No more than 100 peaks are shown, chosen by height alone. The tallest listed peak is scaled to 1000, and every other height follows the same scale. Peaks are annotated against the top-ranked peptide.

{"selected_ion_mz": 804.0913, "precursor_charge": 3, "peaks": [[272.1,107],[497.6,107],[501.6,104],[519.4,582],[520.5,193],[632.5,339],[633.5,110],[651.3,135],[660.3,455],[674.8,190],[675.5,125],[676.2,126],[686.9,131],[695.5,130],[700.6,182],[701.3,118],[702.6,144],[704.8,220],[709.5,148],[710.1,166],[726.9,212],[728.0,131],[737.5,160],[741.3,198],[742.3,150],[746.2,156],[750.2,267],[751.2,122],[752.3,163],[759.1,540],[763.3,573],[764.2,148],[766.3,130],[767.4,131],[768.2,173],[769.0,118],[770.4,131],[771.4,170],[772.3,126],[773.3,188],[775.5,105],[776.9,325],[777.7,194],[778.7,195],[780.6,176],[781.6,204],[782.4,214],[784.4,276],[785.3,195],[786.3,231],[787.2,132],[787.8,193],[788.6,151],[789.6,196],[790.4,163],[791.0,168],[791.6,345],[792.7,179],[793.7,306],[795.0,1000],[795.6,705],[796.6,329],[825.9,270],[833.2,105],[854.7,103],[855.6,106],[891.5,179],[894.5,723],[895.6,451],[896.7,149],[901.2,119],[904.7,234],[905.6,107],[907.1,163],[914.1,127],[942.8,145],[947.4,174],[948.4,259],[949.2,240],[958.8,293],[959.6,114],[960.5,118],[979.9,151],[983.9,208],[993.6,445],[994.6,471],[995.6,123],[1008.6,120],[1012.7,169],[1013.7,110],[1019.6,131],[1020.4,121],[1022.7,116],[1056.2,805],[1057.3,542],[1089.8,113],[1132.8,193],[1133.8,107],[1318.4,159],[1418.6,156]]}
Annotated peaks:
mz,ion
519.4,y4
520.5,y4+i
632.5,y5
633.5,y5+i
709.5,b12²⁺
759.1,b13²⁺
795.6,y6
796.6,y6+i
894.5,y7
895.6,y7+i
959.6,b8
993.6,y8
1012.7,y17²⁺
1056.2,y18²⁺
1132.8,b19²⁺
Likeliest peptide: WISKDTLDEDDVVVYIPKFK
Confidence: firm
Elemental formula: C113H172N24O34
Theoretical neutral mass: 2409.2468 Da
Precursor mass error: +2.2 ppm
Cleavages seen: 9 of 19
Protein match: Plasminogen activator inhibitor 2, macrophage (Serpinb2, P12388)
Residues: 294-313
Protein's organism: Mus musculus
Observed mass: 2409.252 Da

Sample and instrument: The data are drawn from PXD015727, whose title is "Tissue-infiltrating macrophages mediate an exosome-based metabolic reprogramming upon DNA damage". Taxonomy: Mus musculus. The sample: run type: fraction series; material: bone marrow-derived macrophage conditioned medium; medium: serum-free medium; time: 24 hours culture; extract: SDS-PAGE gel slices, in-gel trypsin digest. The digesting enzyme was trypsin. The mass spectrometer used for acquisition was LTQ Orbitrap. Expect fragment mass errors of up to 0.5 m/z.